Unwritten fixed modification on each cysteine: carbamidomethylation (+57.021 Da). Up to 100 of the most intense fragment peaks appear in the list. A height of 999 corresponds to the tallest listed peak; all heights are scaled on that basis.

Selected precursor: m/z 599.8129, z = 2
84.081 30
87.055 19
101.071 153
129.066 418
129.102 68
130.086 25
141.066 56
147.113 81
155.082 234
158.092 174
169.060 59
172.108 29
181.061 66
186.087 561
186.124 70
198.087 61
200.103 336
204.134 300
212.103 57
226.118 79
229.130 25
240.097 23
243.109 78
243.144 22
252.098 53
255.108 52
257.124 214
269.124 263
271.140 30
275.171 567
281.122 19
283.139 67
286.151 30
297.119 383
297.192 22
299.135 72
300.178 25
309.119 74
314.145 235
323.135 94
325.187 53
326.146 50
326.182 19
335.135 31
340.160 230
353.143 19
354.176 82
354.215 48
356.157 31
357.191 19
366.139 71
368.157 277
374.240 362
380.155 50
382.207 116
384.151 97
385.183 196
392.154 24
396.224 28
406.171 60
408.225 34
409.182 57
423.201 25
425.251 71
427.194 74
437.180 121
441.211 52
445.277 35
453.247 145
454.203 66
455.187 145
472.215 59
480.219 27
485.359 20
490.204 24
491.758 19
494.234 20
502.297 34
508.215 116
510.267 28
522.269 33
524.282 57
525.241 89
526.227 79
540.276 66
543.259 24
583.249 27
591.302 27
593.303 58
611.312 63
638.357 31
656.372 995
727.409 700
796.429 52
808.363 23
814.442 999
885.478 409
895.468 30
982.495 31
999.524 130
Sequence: GAANASAGPGAVAGK
Probability correct: 99%
Bonds covered: 13 of 14
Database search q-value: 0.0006
Neutral mass: 1197.611 Da
Annotation:
K-NH3 immonium 84.081
N immonium 87.055
a2 101.071
b2 129.066
y1-H2O 129.102
y1-NH3 130.086
y1 147.113
internal GP 155.082
internal AN-CO 158.092
a3 172.108
internal AN 186.087
y2-H2O 186.124
b3 200.103
y2 204.134
internal GPG 212.103
internal AGP 226.118
internal AAN 257.124
y3 275.171
internal AGPG 283.139
a4 286.151
b4-NH3 297.119
y7²⁺ 300.178
b4 314.145
internal PGAV 325.187
b5-NH3 368.157
y4 374.240
b5 385.183
internal PGAVA 396.224
y5 445.277
internal PGAVAG 453.247
b6-H2O 454.203
b6-NH3 455.187
b6 472.215
y6 502.297
b7-H2O 525.241
b7-NH3 526.227
b8-NH3 583.249
parent-NH3²⁺ 591.302
y8 656.372
y9 727.409
y10-H2O 796.429
b11-NH3 808.363
y10 814.442
y11 885.478
y12-NH3 982.495
y12 999.524

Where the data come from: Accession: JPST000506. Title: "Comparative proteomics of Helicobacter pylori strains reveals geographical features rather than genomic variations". Conditions of this sample: organism: Helicobacter pylori. Digestion: trypsin.